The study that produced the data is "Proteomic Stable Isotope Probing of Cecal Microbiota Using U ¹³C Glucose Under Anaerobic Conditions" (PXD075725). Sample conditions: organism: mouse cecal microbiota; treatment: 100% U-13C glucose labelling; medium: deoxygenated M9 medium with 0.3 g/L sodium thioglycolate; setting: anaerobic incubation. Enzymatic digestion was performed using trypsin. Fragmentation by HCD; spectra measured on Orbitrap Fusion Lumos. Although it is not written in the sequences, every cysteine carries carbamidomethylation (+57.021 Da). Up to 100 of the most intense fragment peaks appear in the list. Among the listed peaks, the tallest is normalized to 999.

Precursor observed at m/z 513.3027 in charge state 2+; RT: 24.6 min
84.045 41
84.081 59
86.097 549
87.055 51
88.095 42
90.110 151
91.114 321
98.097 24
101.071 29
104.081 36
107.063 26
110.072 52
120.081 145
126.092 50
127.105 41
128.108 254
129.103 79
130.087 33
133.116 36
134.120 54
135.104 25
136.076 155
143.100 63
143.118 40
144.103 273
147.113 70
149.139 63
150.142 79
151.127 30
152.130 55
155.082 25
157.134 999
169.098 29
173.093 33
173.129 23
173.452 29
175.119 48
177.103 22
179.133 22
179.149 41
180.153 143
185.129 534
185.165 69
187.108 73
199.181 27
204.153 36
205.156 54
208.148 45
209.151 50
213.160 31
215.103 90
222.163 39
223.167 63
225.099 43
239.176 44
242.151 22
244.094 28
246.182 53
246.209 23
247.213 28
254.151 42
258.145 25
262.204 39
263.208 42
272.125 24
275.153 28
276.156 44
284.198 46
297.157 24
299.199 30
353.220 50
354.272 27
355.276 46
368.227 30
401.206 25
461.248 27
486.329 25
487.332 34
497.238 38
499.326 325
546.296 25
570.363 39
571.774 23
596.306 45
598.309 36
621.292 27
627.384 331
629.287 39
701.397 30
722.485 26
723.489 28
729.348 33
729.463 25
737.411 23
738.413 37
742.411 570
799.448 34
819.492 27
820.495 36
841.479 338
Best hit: ALVDGAPGVVK
Match confidence: 99%
Modified residues: none
Formula: C46H80N12O14
Intensity explained: 53%
Bond coverage: 7 of 10
Measured neutral mass: 1024.591 Da
Residues whose order the peaks leave open: A1-L2, P7-V9
Ion assignments: a2 (157.13), y8 (742.41), imm. L/I (86.10), b2 (185.13), y9 (841.48), y7 (627.38), y5 (499.33), int(VD) (215.10), y1-H2O (129.10), int(VD-CO) (187.11), y1 (147.11), int(LV-CO) (185.17), imm. K-NH3 (84.08), y2 (246.18), int(PGVV) (353.22), b3 (284.20), int(PGV) (254.15), y6 (570.36), y1-NH3 (130.09), int(LV) (213.16), int(AP) (169.10), int(DGA) (244.09), int(PG) (155.08), int(VDG) (272.13)